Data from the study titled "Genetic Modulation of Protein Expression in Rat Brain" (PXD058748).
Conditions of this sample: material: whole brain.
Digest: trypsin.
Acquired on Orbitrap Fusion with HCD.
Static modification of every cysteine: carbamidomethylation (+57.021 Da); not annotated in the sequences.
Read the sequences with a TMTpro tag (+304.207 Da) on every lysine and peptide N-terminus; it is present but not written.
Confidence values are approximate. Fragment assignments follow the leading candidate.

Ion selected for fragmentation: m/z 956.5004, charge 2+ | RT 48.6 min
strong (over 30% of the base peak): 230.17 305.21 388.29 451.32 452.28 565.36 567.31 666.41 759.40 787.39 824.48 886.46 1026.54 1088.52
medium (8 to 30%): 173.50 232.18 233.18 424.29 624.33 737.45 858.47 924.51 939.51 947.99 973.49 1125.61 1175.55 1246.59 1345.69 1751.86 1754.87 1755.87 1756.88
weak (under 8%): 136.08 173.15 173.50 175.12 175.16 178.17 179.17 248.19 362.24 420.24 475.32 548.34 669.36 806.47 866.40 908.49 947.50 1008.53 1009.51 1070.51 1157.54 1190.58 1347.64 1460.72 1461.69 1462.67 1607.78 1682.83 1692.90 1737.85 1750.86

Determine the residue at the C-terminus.
Lysine [K].

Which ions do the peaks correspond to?
136.08 (imm Y), 305.21 (cleaved tag), 424.29 (a1), 451.32 (y1), 452.28 (b1), 548.34 (y2-17), 565.36 (y2), 567.31 (b2), 624.33 (b3), 666.41 (y3), 737.45 (y4), 759.40 (a4), 787.39 (b4), 806.47 (y5-18), 824.48 (y5), 858.47 (a5), 886.46 (b5), 939.51 (y6), 947.50 (parent-18^2), 947.99 (parent-17^2), 973.49 (b6), 1008.53 (y7-18), 1009.51 (y7-17), 1026.54 (y7), 1070.51 (b7-18), 1088.52 (b7), 1125.61 (y8), 1157.54 (b8-18), 1175.55 (b8), 1246.59 (b9), 1345.69 (y10), 1347.64 (b10), 1460.72 (y11), 1461.69 (b11)

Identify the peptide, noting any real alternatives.
FDGYVSDSATNK (99%)

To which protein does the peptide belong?
Long-chain fatty acid transport protein 1 (Slc27a1, P97849), residues 463 to 474.

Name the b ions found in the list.
b1, b2, b3, b4, b5, b6, b7, b8, b9, b10 and b11.

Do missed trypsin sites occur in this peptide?
Zero.